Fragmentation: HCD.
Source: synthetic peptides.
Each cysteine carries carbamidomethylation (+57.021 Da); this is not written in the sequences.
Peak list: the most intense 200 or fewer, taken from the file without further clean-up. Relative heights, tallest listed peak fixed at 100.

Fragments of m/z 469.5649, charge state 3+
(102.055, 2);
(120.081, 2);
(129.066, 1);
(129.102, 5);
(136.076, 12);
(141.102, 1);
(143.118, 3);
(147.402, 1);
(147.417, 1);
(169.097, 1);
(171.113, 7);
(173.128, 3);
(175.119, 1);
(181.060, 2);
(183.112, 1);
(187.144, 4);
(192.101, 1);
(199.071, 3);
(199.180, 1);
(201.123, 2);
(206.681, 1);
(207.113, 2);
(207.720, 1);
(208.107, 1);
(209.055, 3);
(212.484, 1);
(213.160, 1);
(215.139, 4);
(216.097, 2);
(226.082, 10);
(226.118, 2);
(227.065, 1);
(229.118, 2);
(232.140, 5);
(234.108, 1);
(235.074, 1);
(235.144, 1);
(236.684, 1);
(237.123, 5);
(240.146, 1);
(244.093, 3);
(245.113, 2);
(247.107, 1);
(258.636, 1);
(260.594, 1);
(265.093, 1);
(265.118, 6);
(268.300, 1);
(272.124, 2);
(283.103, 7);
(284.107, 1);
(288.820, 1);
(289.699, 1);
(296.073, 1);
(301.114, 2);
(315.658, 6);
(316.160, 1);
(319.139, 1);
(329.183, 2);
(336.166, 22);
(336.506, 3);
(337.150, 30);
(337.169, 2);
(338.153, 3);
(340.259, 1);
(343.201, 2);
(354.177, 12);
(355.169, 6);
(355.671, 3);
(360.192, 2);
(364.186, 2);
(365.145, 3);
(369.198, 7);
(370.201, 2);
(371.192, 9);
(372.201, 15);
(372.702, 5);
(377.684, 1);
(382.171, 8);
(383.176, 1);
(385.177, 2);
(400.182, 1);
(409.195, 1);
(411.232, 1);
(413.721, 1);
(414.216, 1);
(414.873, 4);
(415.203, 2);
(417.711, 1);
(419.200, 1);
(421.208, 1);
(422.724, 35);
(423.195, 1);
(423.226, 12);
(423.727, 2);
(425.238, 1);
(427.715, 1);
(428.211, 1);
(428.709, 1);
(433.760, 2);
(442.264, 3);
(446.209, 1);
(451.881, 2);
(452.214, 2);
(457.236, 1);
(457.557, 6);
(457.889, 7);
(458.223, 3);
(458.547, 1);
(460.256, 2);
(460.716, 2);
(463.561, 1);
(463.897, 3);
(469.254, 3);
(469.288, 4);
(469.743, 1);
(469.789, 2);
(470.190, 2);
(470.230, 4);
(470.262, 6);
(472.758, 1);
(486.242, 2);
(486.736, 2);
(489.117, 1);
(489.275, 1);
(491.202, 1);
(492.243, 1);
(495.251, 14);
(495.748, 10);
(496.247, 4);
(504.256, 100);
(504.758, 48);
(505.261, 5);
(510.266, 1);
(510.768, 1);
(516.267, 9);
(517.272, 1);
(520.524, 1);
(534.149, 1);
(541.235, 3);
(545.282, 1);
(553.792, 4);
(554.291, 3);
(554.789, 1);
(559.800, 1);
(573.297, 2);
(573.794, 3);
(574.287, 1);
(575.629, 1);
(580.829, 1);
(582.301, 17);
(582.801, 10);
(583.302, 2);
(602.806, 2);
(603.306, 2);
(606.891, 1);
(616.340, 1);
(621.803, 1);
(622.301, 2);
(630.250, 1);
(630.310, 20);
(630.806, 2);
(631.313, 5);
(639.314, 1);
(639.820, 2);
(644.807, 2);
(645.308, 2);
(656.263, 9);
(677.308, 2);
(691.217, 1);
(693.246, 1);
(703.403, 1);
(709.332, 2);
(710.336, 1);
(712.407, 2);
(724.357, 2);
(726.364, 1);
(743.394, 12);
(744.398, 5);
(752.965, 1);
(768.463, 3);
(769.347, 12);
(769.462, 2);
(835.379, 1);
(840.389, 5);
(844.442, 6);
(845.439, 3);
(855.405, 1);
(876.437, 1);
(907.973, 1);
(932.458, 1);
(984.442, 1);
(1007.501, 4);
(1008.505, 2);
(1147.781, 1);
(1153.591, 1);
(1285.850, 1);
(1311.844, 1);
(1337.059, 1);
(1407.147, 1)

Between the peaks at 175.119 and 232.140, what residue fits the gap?
Spacing 57.021 -> glycine (G), residue mass 57.021.

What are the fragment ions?
102.055 a1+, 120.081 immonium F, 136.076 immonium Y, 175.119 y1+, 187.144 internal-TL-CO, 215.139 internal-TL, 216.097 a2+, 226.082 b2-H2O+, 227.065 b2-NH3+, 232.140 y2+, 237.123 internal-YT-CO, 244.093 b2+, 247.107 internal-YT-H2O, 258.636 y4++, 265.118 internal-YT, 283.103 b3-H2O+, 284.107 b3-H2O+ iso1, 301.114 b3+, 315.658 y5++, 316.160 y5++ iso1, 329.183 internal-TLN, 364.186 internal-VYT, 369.198 y3+, 370.201 y3+ iso1, 372.201 y6++, 372.702 y6++ iso1, 382.171 b4-H2O+, 383.176 b4-H2O+ iso1, 400.182 b4+, 413.721 y7-H2O++, 421.208 internal-GVYT, 422.724 y7++, 423.226 y7++ iso1, 423.727 y7++ iso2, 463.561 precursor-H2O+++, 492.243 internal-YTLN, 495.251 y8-H2O++, 495.748 y8-H2O++ iso1, 496.247 y8-H2O++ iso2, 504.256 y8++, 504.758 y8++ iso1, 505.261 y8++ iso2, 516.267 y4+, 517.272 y4+ iso1, 545.282 y9-NH3++, 553.792 y9++, 554.291 y9++ iso1, 554.789 y9++ iso2, 573.297 y10-H2O++, 573.794 y10-H2O++ iso1, 582.301 y10++, 582.801 y10++ iso1, 583.302 y10++ iso2, 630.310 y5+, 631.313 y5+ iso1, 726.364 y6-NH3+, 743.394 y6+, 744.398 y6+ iso1, 844.442 y7+, 845.439 y7+ iso1, 1007.501 y8+, 1008.505 y8+ iso1

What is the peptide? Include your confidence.
- ENGVYTLNFHGR (prob. 0.99)

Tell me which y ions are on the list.
y1, y2, y3, y4, y5, y6, y7, y8, y9 and y10.

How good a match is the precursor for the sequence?
Error -0.7 ppm vs. calculated m/z 469.5652.